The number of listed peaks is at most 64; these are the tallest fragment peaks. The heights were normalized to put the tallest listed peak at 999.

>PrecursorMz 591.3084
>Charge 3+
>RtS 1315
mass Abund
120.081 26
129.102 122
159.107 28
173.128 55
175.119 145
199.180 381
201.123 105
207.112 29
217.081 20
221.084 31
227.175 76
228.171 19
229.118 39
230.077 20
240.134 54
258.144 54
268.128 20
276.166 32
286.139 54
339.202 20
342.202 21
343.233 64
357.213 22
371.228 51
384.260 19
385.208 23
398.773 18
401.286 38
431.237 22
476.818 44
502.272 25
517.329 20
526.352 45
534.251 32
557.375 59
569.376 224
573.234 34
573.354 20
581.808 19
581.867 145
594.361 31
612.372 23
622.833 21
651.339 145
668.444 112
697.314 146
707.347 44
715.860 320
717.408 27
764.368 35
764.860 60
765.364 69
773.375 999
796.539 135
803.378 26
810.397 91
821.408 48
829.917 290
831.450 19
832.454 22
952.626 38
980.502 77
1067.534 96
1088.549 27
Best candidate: LLDEGRAGENC(+57.02)GVLLR
Certainty: firm, 99%
Chemical formula: C73H126N24O25S | Error: -0.7 ppm | Intensity explained: 56% | Bonds covered: 11 of 15 | Precursor neutral mass: 1770.903 Da | Order not shown by the fragments: A7-E9, G12-V13
Labelled peaks: y1 at 175.119, a2 at 199.180, b2 at 227.175, internal LD at 229.118, b3 at 342.202, y3-NH3 at 384.260, y3 at 401.286, y5 at 557.375, y11 2+ at 622.833, y12 2+ at 651.339, y13-NH3 2+ at 707.347, y13 2+ at 715.860, y6 at 717.408, y14-H2O 2+ at 764.368, y14-NH3 2+ at 764.860, y14-NH3 2+ 13C at 765.364, y14 2+ at 773.375, y15-NH3 2+ at 821.408, y15 2+ at 829.917, y7 at 831.450, y10 at 1088.549
Looks chimeric with: ISGLIYEETR, 2+, precursor 590.81. Ions: b2 at 201.123, b3 at 258.144, y2 at 276.166, b4 at 371.228, y4 at 534.251, y5 at 697.314, y6 at 810.397, y8 at 980.502, y9 at 1067.534

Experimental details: Sample details: material: biological traces on historical clothing; extract: SDS-PAGE single band, trypsin digest. Peptides were produced with trypsin as the protease. MS/MS acquired on Orbitrap Astral.